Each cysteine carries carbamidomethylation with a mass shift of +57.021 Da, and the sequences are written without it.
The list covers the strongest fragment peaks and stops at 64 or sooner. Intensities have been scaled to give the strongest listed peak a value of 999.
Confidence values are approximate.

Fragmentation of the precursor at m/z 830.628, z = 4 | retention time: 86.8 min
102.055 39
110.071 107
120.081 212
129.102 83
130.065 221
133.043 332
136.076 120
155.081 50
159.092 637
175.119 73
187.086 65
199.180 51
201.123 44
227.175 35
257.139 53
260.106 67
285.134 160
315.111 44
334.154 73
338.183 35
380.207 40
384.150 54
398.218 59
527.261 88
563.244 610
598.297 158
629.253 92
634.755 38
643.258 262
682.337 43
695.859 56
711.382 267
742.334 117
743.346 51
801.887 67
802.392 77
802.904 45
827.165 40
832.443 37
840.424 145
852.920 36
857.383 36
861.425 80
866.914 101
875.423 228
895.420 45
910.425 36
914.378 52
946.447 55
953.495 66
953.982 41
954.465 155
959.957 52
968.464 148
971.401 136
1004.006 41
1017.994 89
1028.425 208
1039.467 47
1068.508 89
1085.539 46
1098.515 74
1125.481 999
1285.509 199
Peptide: HFLEAIENNKYGWFWVCPGGGDICMYR - firm
Modifications: only the fixed ones
Formula: C152H211N39O40S3
Monoisotopic mass: 3318.4838 Da
Explained intensity: 81%
Cleavages seen: 20 of 26
From protein: Zinc finger CCCH domain-containing protein 15 (ZC3H15, Q8WU90)
Species: Homo sapiens
Explained peaks: y(1) (175.119), y(2) (338.183), y(4) (629.253), y(5) (742.334), y(7) (914.378), y(8) (971.401), y(9) (1028.425), y(10) (1125.481), y(10)^2+ (563.244), y(11) (1285.509), y(11)^2+ (643.258), b(2) (285.134), b(3) (398.218), b(4) (527.261), b(5) (598.297), b(6) (711.382), b(7) (840.424), b(8) (954.465), b(9) (1068.508), b(13)^2+ (801.887), b(14)^2+ (875.423), b(15)^2+ (968.464), b(16)^2+ (1017.994), b(3)-18 (380.207), b(14)-17^2+ (866.914), a(2) (257.139), int. PG (155.081), int. VC (260.106), int. CPG (315.111), int. WF (334.154), int. PGGGD (384.150), imm(E) (102.055), imm(H) (110.071), imm(F) (120.081), imm(C(cam)) (133.043), imm(Y) (136.076), imm(W) (159.092), b(13)^2+ M+1 (802.392)

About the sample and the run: The biological material was derived from Homo sapiens. Recorded for this sample: extract: K-GG peptide immunoprecipitation; dose: 15 mg protein input. Peptides were generated by digestion with trypsin. Acquired with HCD fragmentation.